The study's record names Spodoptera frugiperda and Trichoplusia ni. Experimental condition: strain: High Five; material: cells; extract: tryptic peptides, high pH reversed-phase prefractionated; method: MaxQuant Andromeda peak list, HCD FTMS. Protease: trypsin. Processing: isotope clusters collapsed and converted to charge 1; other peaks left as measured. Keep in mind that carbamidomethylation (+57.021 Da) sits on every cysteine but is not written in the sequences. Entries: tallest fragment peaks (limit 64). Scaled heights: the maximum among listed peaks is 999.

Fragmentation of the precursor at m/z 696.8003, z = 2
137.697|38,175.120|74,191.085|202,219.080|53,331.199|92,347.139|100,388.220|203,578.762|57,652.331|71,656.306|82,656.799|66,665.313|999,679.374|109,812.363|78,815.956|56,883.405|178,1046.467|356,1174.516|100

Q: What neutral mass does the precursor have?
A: The value is 1391.586 Da, the product of (m/z − 1.00728) and 2.

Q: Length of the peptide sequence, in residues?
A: 12 residues in total.

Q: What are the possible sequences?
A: M[Oxidation]AQYACTYGPSK
Assignment confidence: 0.99

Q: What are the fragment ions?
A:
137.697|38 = unassigned,175.120|74 = unassigned,191.085|202 = a2,219.080|53 = b2,331.199|92 = y3,347.139|100 = b3,388.220|203 = y4,578.762|57 = y10-H2O²⁺,652.331|71 = y6,656.306|82 = unassigned,656.799|66 = unassigned,665.313|999 = unassigned,679.374|109 = unassigned,812.363|78 = y7,815.956|56 = unassigned,883.405|178 = y8,1046.467|356 = y9,1174.516|100 = y10

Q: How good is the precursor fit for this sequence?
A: The m/z should be 696.7998 in theory, so the error is +0.8 ppm.